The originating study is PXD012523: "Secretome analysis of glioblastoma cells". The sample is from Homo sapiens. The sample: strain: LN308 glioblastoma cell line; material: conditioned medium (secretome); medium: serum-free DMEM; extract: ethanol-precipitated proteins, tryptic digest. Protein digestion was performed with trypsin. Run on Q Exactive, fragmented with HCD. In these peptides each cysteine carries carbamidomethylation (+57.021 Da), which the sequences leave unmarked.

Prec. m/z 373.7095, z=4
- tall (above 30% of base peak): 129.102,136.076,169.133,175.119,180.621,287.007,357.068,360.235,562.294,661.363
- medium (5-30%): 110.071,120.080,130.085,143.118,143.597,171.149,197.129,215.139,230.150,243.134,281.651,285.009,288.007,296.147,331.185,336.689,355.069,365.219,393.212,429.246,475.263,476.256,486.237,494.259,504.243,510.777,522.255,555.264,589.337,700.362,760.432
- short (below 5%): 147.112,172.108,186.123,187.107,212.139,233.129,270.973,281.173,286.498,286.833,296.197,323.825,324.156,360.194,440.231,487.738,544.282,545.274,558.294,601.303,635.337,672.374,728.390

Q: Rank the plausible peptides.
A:
1) LETKYPVVSDGKR, probability 99%

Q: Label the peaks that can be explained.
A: 136.076 imm. Y; 143.597 y2-NH3++; 169.133 internal PV-CO; 172.108 y3-NH3++; 175.119 y1+; 180.621 y3++; 186.123 internal GK; 187.107 internal VS; 197.129 internal PV; 212.139 internal TK-H2O; 215.139 a2+; 230.150 internal TK; 243.134 b2+; 281.651 y5++; 286.498 y8+++; 296.197 internal PVV; 331.185 y6++; 360.194 internal YPV; 360.235 y3+; 393.212 internal TKY; 429.246 y8++; 475.263 y4+; 510.777 y9++; 522.255 internal ETKY; 544.282 y5-H2O+; 562.294 y5+; 635.337 b5+; 661.363 y6+; 760.432 y7+

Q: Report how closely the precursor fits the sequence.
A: Expected m/z 373.7096; deviation -0.3 ppm.

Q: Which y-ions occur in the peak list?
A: y1, y3, y4, y5, y6, y7, y8 and y9.

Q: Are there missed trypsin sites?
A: Count: 2. Location: after K4 and K12.